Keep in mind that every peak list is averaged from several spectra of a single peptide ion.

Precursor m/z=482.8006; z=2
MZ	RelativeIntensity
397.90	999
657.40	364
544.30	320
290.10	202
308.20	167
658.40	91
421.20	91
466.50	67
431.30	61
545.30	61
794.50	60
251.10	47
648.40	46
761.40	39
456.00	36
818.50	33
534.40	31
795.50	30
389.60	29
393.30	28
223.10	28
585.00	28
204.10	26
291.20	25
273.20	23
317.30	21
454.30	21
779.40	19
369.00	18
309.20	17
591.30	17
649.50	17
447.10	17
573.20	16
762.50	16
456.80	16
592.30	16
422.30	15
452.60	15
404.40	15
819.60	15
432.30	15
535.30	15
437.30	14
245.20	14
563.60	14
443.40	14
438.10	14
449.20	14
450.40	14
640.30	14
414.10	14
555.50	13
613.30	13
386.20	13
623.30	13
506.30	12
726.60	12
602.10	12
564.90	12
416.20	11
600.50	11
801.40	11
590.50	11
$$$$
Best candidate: GIHIINLGK, 0.99
Formula: C44H77N13O11; Matched intensity: 79%; Bond coverage: 8 of 8; Source protein: Small ribosomal subunit protein uS2B (rps002, Q9P546); Protein's organism: Schizosaccharomyces pombe
Peak labels: 204.10 = y2 | 290.10 = b3-H2O | 308.20 = b3 | 317.30 = y3 | 393.30 = a4 | 397.90 = y7 2+ | 421.20 = b4 | 422.30 = b4 iso1 | 431.30 = y4 | 432.30 = y4 iso1 | 454.30 = y8 2+ | 534.40 = b5 | 535.30 = b5 iso1 | 544.30 = y5 | 545.30 = y5 iso1 | 648.40 = b6 | 649.50 = b6 iso1 | 657.40 = y6 | 658.40 = y6 iso1 | 761.40 = b7 | 762.50 = b7 iso1 | 794.50 = y7 | 795.50 = y7 iso1 | 818.50 = b8 | 819.60 = b8 iso1

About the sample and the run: Taxonomy: Schizosaccharomyces pombe. Dissociation method: CID. Fragment m/z values are accurate only to about 0.5.